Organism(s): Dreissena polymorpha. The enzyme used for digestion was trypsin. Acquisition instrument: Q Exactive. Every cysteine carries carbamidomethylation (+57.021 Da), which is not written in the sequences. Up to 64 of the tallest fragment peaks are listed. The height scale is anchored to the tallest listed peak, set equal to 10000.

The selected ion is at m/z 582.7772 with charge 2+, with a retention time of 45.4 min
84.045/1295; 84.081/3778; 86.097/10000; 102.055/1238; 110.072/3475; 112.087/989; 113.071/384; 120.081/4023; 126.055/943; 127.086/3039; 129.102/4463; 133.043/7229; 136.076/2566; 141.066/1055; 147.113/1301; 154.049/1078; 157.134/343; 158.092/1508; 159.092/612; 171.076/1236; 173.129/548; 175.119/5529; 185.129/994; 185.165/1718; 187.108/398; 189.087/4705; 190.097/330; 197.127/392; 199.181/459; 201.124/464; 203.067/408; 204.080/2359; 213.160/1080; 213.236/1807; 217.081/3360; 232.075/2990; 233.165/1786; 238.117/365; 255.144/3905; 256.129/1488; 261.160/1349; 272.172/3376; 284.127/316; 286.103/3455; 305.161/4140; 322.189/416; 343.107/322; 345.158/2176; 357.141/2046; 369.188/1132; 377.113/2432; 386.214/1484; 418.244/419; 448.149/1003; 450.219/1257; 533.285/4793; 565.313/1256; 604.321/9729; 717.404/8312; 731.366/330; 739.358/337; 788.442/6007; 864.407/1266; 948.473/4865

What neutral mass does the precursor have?
The expression (m/z − 1.00728) × 2 evaluates to 1163.540 Da.

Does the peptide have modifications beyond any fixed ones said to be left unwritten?
No modifications to list.

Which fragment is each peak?
175.119 = y1, 272.172 = y2, 386.214 = y3, 533.285 = y4, 604.321 = y5, 717.404 = y6, 788.442 = y7, 948.473 = y8, 217.081 = b2, 377.113 = b3, 448.149 = b4, 158.092 = y1-NH3, 255.144 = y2-NH3, 369.188 = y3-NH3, 189.087 = a2, 157.134 = internal AL-CO, 185.129 = internal AL, 204.080 = internal CA-CO, 232.075 = internal CA, 345.158 = internal CAL, 84.045 = immonium E-H2O, 86.097 = immonium L/I, 102.055 = immonium E, 112.087 = immonium R-NH3, 120.081 = immonium F, 133.043 = immonium C(cam)

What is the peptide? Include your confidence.
1. SECALAFNPR [almost certain]

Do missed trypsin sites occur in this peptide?
None were missed.

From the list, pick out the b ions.
b2, b3 and b4.

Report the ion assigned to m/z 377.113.
m/z 377.113, ion b3, the first 3 residues (SEC), charge 1+.

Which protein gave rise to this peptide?
Galectin (DPMN_096048, A0A9D4L801), residues 69 to 78.